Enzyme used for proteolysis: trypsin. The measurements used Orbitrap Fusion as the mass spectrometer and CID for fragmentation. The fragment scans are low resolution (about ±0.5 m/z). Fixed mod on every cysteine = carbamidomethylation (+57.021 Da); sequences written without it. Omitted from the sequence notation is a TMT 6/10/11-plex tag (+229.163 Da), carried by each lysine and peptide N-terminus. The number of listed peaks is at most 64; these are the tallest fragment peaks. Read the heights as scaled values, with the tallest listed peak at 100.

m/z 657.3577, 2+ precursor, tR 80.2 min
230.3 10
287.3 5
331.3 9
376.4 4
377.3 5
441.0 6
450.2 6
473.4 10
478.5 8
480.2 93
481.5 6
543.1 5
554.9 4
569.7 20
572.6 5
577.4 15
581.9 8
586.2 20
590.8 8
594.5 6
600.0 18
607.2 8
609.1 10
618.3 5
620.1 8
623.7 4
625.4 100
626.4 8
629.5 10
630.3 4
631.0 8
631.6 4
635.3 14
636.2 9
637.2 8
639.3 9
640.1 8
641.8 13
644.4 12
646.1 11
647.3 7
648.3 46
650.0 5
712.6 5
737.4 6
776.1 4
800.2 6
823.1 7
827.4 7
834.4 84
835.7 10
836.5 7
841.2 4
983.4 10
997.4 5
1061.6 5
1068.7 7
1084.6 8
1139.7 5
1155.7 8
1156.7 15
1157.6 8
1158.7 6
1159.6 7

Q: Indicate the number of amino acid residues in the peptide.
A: Peptide length = 10 residues.

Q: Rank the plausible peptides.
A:
  TFVAADYAAR	99%

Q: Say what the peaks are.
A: 480.2 (y4) | 834.4 (b6) | 577.4 (b3) | 983.4 (y9) | 331.3 (b1) | 478.5 (b2) | 1068.7 (b8) | 737.4 (y7) | 450.2 (a2) | 1139.7 (b9) | 997.4 (b7)